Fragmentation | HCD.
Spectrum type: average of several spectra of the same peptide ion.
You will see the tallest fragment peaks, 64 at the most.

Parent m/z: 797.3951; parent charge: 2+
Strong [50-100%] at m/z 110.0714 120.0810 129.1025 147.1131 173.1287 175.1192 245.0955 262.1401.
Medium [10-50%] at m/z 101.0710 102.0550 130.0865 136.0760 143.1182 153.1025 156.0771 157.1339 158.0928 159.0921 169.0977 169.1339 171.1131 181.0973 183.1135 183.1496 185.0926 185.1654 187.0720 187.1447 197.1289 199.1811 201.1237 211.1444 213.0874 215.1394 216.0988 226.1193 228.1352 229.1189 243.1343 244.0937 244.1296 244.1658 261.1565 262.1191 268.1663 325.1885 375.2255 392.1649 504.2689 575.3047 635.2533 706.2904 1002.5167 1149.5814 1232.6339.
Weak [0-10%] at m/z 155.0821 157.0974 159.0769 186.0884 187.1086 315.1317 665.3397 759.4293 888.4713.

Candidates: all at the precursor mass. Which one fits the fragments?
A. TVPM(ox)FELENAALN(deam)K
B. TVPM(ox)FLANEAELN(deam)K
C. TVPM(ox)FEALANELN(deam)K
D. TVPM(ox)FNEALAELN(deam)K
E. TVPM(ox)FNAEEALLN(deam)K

Option: D; peptide: TVPM(ox)FNEALAELN(deam)K. Matched b and y ion counts: 7 for A, 8 for B, 8 for C, 10 for D and 8 for E.

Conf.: very high
Ions assigned: {"E immonium": 102.0550, "F immonium": 120.0810, "y1-H2O": 129.1025, "y1-NH3": 130.0865, "y1": 147.1131, "a2": 173.1287, "b2-H2O": 183.1135, "b2": 201.1237, "y2-H2O": 244.1296, "y2": 262.1401, "internal NEA": 315.1317, "y3": 375.2255, "internal PM(ox)F": 392.1649, "y4": 504.2689, "y5": 575.3047, "internal PM(ox)FNE": 635.2533, "internal PM(ox)FNEA": 706.2904, "y7": 759.4293, "y8": 888.4713, "y9": 1002.5167, "y10": 1149.5814, "y11-CH4SO": 1232.6339}